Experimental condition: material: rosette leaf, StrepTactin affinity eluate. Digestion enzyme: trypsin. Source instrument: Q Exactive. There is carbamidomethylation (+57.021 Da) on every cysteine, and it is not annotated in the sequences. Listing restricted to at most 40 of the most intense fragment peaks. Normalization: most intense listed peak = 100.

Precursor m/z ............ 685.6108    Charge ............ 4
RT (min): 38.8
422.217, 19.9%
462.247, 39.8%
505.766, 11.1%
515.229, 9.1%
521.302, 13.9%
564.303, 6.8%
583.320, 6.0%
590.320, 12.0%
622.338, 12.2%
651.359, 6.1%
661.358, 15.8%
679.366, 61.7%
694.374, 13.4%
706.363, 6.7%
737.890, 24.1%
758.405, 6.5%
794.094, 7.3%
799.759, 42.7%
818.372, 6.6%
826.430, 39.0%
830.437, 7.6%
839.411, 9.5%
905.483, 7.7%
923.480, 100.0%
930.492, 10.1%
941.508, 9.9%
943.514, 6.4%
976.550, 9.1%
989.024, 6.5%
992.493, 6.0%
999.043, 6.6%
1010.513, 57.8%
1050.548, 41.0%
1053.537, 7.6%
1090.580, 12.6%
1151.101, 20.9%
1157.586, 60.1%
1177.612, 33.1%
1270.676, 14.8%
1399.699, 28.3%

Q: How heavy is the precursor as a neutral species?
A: 2738.414 Da, from (m/z − 1.00728) × 4.

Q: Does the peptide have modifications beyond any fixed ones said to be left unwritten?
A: No, there is none to report.

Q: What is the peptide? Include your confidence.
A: NLDPSISDEKLKEIFSPFGTVTSSK
Chance of being right: 0.99

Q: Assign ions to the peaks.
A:
m/z 923.480: y9
m/z 679.366: y7
m/z 1157.586: y11
m/z 1010.513: y10
m/z 799.759: y22^3
m/z 1050.548: y19^2
m/z 462.247: y9^2
m/z 826.430: y8
m/z 1399.699: y13
m/z 1151.101: b21-NH3^2
m/z 422.217: y4
m/z 661.358: y7-H2O
m/z 1270.676: y12
m/z 521.302: y5
m/z 622.338: y6
m/z 505.766: y10^2
m/z 905.483: y9-H2O
m/z 992.493: y10-H2O

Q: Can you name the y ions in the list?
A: y4, y5, y6, y7, y8, y9, y10, y11, y12, y13, y19 and y22.

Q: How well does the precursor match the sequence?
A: m/z calculated: 685.6076. Resulting error: +4.6 ppm.

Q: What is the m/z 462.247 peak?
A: m/z 462.247 is assigned as y9^2, that is, the last 9 residues (PFGTVTSSK), charge 2+.

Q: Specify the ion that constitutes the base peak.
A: The ion y9 gives the peak at m/z 923.480; it corresponds to the last 9 residues (PFGTVTSSK), charge 1+.